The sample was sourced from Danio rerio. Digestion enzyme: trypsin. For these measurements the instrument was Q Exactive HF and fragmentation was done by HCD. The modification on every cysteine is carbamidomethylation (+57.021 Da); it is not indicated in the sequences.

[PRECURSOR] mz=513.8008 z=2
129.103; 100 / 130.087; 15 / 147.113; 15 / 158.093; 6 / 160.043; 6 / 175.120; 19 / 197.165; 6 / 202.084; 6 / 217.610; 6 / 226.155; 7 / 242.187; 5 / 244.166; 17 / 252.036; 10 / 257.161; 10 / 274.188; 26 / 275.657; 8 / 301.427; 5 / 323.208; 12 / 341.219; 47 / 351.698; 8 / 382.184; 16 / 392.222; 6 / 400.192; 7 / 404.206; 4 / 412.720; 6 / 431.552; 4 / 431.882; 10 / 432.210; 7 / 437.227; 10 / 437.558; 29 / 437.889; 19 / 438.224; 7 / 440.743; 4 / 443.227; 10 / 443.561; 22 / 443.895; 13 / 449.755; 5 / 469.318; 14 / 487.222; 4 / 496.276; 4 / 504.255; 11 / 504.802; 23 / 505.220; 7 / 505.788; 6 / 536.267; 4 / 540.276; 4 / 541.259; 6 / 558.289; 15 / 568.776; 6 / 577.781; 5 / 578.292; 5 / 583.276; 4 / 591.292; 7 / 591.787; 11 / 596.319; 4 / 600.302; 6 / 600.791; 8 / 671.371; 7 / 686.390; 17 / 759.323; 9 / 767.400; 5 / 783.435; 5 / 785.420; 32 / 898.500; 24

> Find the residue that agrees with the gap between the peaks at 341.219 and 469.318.
The gap amounts to 128.099; the matching residue is lysine (K) at residue mass 128.095.

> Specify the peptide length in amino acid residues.
It has 9 residues.

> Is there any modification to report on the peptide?
No.

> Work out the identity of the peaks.
* 147.113 = y1
* 244.166 = y2
* 341.219 = y3
* 469.318 = y4
* 671.371 = y6
* 785.420 = y7
* 898.500 = y8
* 449.755 = y8 2+
* 242.187 = b2
* 558.289 = b5
* 686.390 = b6
* 783.435 = b7
* 392.222 = b7 2+
* 129.103 = y1-H2O
* 130.087 = y1-NH3
* 226.155 = y2-H2O
* 323.208 = y3-H2O
* 767.400 = y7-H2O
* 540.276 = b5-H2O
* 541.259 = b5-NH3
* 504.802 = precursor-H2O 2+

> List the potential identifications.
{"KLNSDKPPK": "secure, 99%"}

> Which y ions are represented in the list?
y1, y2, y3, y4, y6, y7 and y8.

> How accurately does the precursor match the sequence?
The mass error is +0.1 ppm, as the calculated m/z is 513.8007.

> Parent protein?
FUN14 domain-containing protein 2 (fundc2, A0A0R4ITL8), residues 106 to 114.